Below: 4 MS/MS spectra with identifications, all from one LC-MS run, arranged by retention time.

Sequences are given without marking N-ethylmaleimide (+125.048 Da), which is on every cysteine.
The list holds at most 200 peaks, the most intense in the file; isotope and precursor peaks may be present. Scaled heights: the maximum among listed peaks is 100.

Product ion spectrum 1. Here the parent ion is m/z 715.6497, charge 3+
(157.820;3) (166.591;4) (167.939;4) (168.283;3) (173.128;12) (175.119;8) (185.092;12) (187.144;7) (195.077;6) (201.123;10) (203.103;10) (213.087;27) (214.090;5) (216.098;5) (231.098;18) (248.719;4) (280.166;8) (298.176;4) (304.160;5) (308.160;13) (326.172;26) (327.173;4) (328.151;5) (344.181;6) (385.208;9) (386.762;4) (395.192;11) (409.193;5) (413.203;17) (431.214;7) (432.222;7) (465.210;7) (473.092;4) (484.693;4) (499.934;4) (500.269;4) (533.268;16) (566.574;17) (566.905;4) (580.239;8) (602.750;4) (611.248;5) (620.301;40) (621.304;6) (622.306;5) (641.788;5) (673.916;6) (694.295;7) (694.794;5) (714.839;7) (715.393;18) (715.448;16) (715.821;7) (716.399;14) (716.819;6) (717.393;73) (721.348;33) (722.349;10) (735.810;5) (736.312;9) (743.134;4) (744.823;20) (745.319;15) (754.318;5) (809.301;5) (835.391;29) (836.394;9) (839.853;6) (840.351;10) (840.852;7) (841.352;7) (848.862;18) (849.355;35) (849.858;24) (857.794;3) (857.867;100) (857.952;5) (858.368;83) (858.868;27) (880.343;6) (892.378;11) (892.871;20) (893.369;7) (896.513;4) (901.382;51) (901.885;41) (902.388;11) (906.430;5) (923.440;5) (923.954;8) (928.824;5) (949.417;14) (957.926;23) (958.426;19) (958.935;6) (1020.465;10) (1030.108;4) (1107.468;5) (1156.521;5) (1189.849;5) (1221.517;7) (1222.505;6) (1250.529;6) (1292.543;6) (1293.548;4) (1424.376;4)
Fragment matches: {"175.119": "y1", "304.160": "y2", "432.222": "y3", "533.268": "y4", "620.301": "y5", "721.348": "y6", "835.391": "y7", "906.430": "y8", "1020.465": "y9", "1250.529": "y11", "694.295": "y12^2", "744.823": "y13^2", "857.867": "y15^2", "901.382": "y16^2", "957.926": "y17^2", "231.098": "b2", "344.181": "b3", "431.214": "b4", "409.193": "y7-H2O^2", "735.810": "y13-H2O^2", "736.312": "y13-NH3^2", "849.355": "y15-NH3^2", "892.378": "y16-H2O^2", "892.871": "y16-NH3^2", "949.417": "y17-NH3^2", "213.087": "b2-H2O", "326.172": "b3-H2O", "413.203": "b4-H2O", "1107.468": "b10-H2O", "1292.543": "b12-H2O", "754.318": "b14-H2O^2", "203.103": "a2", "173.128": "internal LS-CO", "185.092": "internal SP", "201.123": "internal LS", "216.098": "internal NT", "280.166": "internal LSP-H2O", "298.176": "internal LSP", "328.151": "internal PET", "465.210": "internal PETH", "580.239": "internal PETHD", "214.090": "b2-H2O isotope", "327.173": "b3-H2O isotope", "621.304": "y5 isotope", "694.794": "y12^2 isotope", "722.349": "y6 isotope", "745.319": "y13^2 isotope", "836.394": "y7 isotope", "849.858": "y15-NH3^2 isotope", "858.368": "y15^2 isotope", "858.868": "y15^2 2nd isotope", "893.369": "y16-NH3^2 isotope", "901.885": "y16^2 isotope", "902.388": "y16^2 2nd isotope", "958.426": "y17^2 isotope", "958.935": "y17^2 2nd isotope", "1293.548": "b12-H2O isotope"}
ID: ETLSPETHDDNANTSTQER (near certain, 99%)
Mods: none; Bond coverage: 15 of 18; Protein's organism: Drosophila melanogaster; Measured neutral mass: 2143.927 Da

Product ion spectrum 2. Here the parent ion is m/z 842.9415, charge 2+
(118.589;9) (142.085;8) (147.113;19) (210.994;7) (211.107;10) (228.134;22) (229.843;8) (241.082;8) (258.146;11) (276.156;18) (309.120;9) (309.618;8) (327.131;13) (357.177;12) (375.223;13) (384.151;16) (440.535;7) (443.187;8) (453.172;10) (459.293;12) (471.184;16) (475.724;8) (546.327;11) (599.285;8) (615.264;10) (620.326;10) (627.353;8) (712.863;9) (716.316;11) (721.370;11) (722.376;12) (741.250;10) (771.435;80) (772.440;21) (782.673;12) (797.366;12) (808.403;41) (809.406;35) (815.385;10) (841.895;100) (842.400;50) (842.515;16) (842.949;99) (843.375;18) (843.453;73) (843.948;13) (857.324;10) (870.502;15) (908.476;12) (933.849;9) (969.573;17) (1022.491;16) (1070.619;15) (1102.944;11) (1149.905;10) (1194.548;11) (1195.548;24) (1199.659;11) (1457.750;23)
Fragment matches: {"147.113": "y1", "459.293": "y4", "546.327": "y5", "771.435": "y7", "870.502": "y8", "969.573": "y9", "1070.619": "y10", "1199.659": "y11", "1457.750": "y13", "228.134": "b2", "357.177": "b3", "615.264": "b5", "716.316": "b6", "815.385": "b7", "211.107": "b2-NH3", "797.366": "b7-H2O", "772.440": "y7 isotope"}
ID: VQEEETVVPQSPSKK (near certain, 99%)
Mods: none; Bond coverage: 10 of 14; Protein's organism: Drosophila melanogaster; Measured neutral mass: 1683.868 Da
Likely also present: QSQGSGDDVSTSSAVEK (2+, m/z 841.38): y2 276.156, y3 375.223, y6 620.326, y7 721.370, y8 808.403, y12 1194.548

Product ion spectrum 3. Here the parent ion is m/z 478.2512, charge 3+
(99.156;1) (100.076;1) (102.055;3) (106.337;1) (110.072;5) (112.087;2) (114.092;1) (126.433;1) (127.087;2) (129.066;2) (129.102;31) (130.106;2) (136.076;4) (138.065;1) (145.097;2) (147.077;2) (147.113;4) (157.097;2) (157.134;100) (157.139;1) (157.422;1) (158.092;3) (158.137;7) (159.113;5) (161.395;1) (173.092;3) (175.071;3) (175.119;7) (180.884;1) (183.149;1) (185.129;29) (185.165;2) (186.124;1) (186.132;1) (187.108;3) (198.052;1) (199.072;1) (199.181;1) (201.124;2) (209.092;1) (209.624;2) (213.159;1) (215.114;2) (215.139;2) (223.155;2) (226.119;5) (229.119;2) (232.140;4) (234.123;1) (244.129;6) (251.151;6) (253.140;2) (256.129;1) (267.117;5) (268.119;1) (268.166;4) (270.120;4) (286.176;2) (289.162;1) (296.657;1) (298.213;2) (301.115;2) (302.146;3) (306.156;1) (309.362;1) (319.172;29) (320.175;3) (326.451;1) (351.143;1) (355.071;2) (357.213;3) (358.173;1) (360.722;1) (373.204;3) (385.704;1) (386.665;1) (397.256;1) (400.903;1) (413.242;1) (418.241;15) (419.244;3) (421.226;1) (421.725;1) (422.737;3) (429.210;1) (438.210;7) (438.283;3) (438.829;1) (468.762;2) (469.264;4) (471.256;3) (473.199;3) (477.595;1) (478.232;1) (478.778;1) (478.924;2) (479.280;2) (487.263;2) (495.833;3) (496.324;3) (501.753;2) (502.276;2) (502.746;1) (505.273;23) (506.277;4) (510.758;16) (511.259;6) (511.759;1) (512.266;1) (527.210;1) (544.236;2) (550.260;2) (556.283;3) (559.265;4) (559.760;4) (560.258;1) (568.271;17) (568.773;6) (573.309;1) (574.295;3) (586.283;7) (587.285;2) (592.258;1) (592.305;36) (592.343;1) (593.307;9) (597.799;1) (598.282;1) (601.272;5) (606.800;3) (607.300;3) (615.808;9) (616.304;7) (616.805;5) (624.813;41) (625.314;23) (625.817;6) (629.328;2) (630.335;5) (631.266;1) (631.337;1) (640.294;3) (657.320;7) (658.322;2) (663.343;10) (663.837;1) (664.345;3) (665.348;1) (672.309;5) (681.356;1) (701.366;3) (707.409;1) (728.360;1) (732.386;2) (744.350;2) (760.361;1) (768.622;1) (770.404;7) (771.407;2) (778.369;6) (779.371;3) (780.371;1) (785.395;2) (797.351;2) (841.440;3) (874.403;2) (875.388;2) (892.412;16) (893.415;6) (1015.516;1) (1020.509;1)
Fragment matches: {"175.119": "y1", "232.140": "y2", "319.172": "y3", "418.241": "y4", "209.624": "y4^2", "505.273": "y5", "253.140": "y5^2", "592.305": "y6", "296.657": "y6^2", "663.343": "y7", "778.369": "y8", "892.412": "y9", "1020.509": "y10", "510.758": "y10^2", "568.271": "y11^2", "624.813": "y12^2", "681.356": "y13^2", "185.129": "b2", "298.213": "b3", "413.242": "b4", "770.404": "b7", "385.704": "b7^2", "841.440": "b8", "421.226": "b8^2", "158.092": "y1-NH3", "215.114": "y2-NH3", "302.146": "y3-NH3", "487.263": "y5-H2O", "574.295": "y6-H2O", "760.361": "y8-H2O", "874.403": "y9-H2O", "875.388": "y9-NH3", "501.753": "y10-H2O^2", "559.265": "y11-H2O^2", "615.808": "y12-H2O^2", "157.134": "a2", "147.077": "internal SS-CO", "159.113": "internal SV-CO", "175.071": "internal SS", "187.108": "internal SV", "201.124": "internal LD-CO", "229.119": "internal LD", "244.129": "internal DK", "301.115": "internal NDA", "358.173": "internal DKN", "429.210": "internal KNDA", "471.256": "internal LDKN", "473.199": "internal DKND", "112.087": "imm. R-NH3", "186.132": "b2 isotope", "320.175": "y3 isotope", "419.244": "y4 isotope", "421.725": "b8^2 isotope", "506.277": "y5 isotope", "511.259": "y10^2 isotope", "511.759": "y10^2 2nd isotope", "568.773": "y11^2 isotope", "593.307": "y6 isotope", "616.304": "y12-H2O^2 isotope", "616.805": "y12-H2O^2 2nd isotope", "625.314": "y12^2 isotope", "625.817": "y12^2 2nd isotope", "664.345": "y7 isotope", "665.348": "y7 2nd isotope", "771.407": "b7 isotope", "779.371": "y8 isotope", "780.371": "y8 2nd isotope", "893.415": "y9 isotope"}
ID: AILDKNDASSVSGR (near certain, 99%)
Mods: none; Bond coverage: 13 of 13; Measured neutral mass: 1431.732 Da
Likely also present: ATIAYPAHN (2+, m/z 479.24): b2 173.092, y2 270.120, b3 286.176, b4 357.213, y4 438.210, y5 601.272, y6 672.309, y7 785.395

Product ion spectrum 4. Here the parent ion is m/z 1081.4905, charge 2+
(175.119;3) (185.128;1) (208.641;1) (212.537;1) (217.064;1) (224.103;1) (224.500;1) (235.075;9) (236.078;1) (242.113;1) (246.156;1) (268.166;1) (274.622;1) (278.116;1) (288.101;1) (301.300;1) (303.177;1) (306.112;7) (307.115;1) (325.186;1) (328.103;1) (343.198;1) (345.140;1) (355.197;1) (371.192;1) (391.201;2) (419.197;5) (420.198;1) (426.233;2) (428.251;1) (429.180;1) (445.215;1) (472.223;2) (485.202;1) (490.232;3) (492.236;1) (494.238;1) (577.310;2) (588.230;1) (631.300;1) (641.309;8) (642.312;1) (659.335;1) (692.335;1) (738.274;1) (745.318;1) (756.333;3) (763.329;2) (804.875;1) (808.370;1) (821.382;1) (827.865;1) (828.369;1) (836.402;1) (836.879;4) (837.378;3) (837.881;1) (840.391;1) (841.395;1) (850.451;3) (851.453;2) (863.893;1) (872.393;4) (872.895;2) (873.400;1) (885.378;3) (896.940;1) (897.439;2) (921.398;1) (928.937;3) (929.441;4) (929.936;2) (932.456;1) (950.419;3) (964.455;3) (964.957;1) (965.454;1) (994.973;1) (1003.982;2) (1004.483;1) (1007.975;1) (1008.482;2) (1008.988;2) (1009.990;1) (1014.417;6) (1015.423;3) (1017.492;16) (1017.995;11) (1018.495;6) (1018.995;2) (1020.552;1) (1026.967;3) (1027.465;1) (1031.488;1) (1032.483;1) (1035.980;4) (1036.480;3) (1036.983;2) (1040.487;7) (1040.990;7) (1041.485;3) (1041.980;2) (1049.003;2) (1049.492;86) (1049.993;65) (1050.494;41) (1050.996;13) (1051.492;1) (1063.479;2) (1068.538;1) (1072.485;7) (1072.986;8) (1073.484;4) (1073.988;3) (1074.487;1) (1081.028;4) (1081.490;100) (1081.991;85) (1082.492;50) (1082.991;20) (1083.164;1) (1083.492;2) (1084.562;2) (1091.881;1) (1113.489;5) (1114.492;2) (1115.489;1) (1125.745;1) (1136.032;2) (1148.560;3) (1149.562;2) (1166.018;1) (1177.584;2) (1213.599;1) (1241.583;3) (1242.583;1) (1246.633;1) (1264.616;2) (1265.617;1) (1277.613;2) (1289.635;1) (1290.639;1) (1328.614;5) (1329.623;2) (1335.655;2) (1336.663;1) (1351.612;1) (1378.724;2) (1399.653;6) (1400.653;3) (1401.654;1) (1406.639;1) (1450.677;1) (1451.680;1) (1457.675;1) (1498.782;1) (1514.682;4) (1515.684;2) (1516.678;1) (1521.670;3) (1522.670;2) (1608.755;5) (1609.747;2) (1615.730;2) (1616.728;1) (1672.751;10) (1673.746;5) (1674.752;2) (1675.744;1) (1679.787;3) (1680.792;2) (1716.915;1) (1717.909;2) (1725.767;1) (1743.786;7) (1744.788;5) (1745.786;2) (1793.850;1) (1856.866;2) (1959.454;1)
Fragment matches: {"175.119": "y1", "246.156": "y2", "494.238": "y4", "641.309": "y5", "756.333": "y6", "885.378": "y7", "1014.417": "y8", "1113.489": "y9", "1241.583": "y10", "1328.614": "y11", "1399.653": "y12", "1514.682": "y13", "1615.730": "y14", "808.370": "y14^2", "1672.751": "y15", "836.879": "y15^2", "1743.786": "y16", "872.393": "y16^2", "1856.866": "y17", "928.937": "y17^2", "964.455": "y18^2", "1007.975": "y19^2", "235.075": "b2", "306.112": "b3", "419.197": "b4", "490.232": "b5", "763.329": "b8", "921.398": "b10", "1049.492": "b11", "1148.560": "b12", "1277.613": "b13", "1406.639": "b14", "1521.670": "b15", "577.310": "y5-CH4SO", "692.335": "y6-CH4SO", "821.382": "y7-CH4SO", "950.419": "y8-CH4SO", "1177.584": "y10-CH4SO", "1264.616": "y11-CH4SO", "1335.655": "y12-CH4SO", "1450.677": "y13-CH4SO", "1608.755": "y15-CH4SO", "804.875": "y15-CH4SO^2", "827.865": "y15-H2O^2", "828.369": "y15-NH3^2", "1679.787": "y16-CH4SO", "1725.767": "y16-H2O", "840.391": "y16-CH4SO^2", "863.893": "y16-NH3^2", "896.940": "y17-CH4SO^2", "932.456": "y18-CH4SO^2", "217.064": "b2-H2O", "242.113": "b3-CH4SO", "288.101": "b3-H2O", "355.197": "b4-CH4SO", "426.233": "b5-CH4SO", "472.223": "b5-H2O", "745.318": "b8-H2O", "1031.488": "b11-H2O", "1084.562": "b12-CH4SO", "1213.599": "b13-CH4SO", "1457.675": "b15-CH4SO", "278.116": "a3", "391.201": "a4", "1072.485": "precursor-H2O^2", "1081.490": "precursor^2", "185.128": "internal AL", "343.198": "internal SALA", "345.140": "internal AGTD", "236.078": "b2 isotope", "307.115": "b3 isotope", "420.198": "b4 isotope", "642.312": "y5 isotope", "837.378": "y15^2 isotope", "837.881": "y15^2 2nd isotope", "872.895": "y16^2 isotope", "873.400": "y16^2 2nd isotope", "897.439": "y17-CH4SO^2 isotope", "929.441": "y17^2 isotope", "929.936": "y17^2 2nd isotope", "964.957": "y18^2 isotope", "965.454": "y18^2 2nd isotope", "1008.482": "y19^2 isotope", "1008.988": "y19^2 2nd isotope", "1015.423": "y8 isotope", "1032.483": "b11-H2O isotope", "1050.494": "b11 isotope", "1051.492": "b11 2nd isotope", "1072.986": "precursor-H2O^2 isotope", "1073.484": "precursor-H2O^2 2nd isotope", "1073.988": "precursor-H2O^2 3rd isotope", "1081.991": "precursor^2 isotope", "1082.492": "precursor^2 2nd isotope", "1082.991": "precursor^2 3rd isotope", "1114.492": "y9 isotope", "1115.489": "y9 2nd isotope", "1149.562": "b12 isotope", "1242.583": "y10 isotope", "1265.617": "y11-CH4SO isotope", "1329.623": "y11 isotope", "1336.663": "y12-CH4SO isotope", "1400.653": "y12 isotope", "1401.654": "y12 2nd isotope", "1451.680": "y13-CH4SO isotope", "1515.684": "y13 isotope", "1516.678": "y13 2nd isotope", "1522.670": "b15 isotope", "1609.747": "y15-CH4SO isotope", "1616.728": "y14 isotope", "1673.746": "y15 isotope", "1674.752": "y15 2nd isotope", "1675.744": "y15 3rd isotope", "1680.792": "y16-CH4SO isotope", "1744.788": "y16 isotope", "1745.786": "y16 2nd isotope"}
ID: M(ox)SALAGTDASKVEEDFTM(ox)AR (near certain, 99%)
Mods: oxidation on M1 and oxidation on M18; Bond coverage: 18 of 19; Protein's organism: Drosophila melanogaster; Measured neutral mass: 2160.966 Da

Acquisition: The biological source of the sample is Drosophila melanogaster. Protein cleavage by trypsin. Instrument and fragmentation method: Q Exactive Plus, HCD.